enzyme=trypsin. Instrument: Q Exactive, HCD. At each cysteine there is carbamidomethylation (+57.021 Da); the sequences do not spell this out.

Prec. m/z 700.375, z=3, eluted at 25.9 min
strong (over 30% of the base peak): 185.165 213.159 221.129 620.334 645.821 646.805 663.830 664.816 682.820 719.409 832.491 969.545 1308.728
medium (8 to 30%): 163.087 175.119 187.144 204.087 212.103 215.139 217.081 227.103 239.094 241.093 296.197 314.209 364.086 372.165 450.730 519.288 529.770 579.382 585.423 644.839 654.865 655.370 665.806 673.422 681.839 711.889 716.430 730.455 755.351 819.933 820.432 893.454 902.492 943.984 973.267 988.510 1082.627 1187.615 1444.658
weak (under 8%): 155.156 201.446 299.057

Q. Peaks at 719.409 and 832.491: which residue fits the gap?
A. The interval measures 113.082 and matches leucine or isoleucine (L/I), residue mass 113.084.

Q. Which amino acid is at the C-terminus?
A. Arginine, symbol R.

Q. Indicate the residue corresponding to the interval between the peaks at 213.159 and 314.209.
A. Taking the difference yields 101.050, in agreement with threonine (T), residue mass 101.048.

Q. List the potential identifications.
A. VITFSENPELHIVTGSSLR - 99%

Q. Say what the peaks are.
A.
175.119	y1
185.165	a2
187.144	int IT-CO
212.103	int NP
213.159	b2
215.139	int IT
217.081	int SE
227.103	int PE
296.197	b3-H2O
314.209	b3
519.288	y5
620.334	y6
654.865	y12++
655.370	y12++ iso1
711.889	y13++
719.409	y7
819.933	y15++
820.432	y15++ iso1
832.491	y8
893.454	y16++
943.984	y17++
969.545	y9
1082.627	y10
1308.728	y12

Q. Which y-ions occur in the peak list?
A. y1, y5, y6, y7, y8, y9, y10, y12, y13, y15, y16 and y17.